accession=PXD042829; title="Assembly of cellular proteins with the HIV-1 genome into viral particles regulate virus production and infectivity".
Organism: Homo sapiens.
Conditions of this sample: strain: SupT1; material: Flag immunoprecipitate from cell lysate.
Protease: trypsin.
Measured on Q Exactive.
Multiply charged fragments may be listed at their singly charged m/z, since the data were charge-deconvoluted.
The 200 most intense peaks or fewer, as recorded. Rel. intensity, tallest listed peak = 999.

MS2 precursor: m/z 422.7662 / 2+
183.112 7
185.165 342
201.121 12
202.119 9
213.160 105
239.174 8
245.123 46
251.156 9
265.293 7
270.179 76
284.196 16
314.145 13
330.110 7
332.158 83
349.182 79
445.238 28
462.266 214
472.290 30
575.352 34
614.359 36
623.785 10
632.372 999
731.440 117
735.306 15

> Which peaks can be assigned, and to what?
349.182 y3 +SSR
462.266 y4 +I
575.352 y5 +I
632.372 y6 +G
731.440 y7 +V
213.160 b2 +LV
270.179 b3 +G
245.123 y2-17
332.158 y3-17
445.238 y4-17
614.359 y6-18
185.165 a2
183.112 int. IS-18
201.121 int. IS
284.196 int. GII

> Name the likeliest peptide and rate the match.
LVGIISSR, probability 99%

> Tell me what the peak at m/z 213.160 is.
m/z 213.160 corresponds to b2, i.e. the first 2 residues (LV), charge 1+.

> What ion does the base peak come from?
The signal at m/z 632.372 is annotated y6: the last 6 residues (GIISSR), charge 1+.

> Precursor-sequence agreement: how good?
From the calculated m/z, 422.7662, an error of +0.1 ppm follows.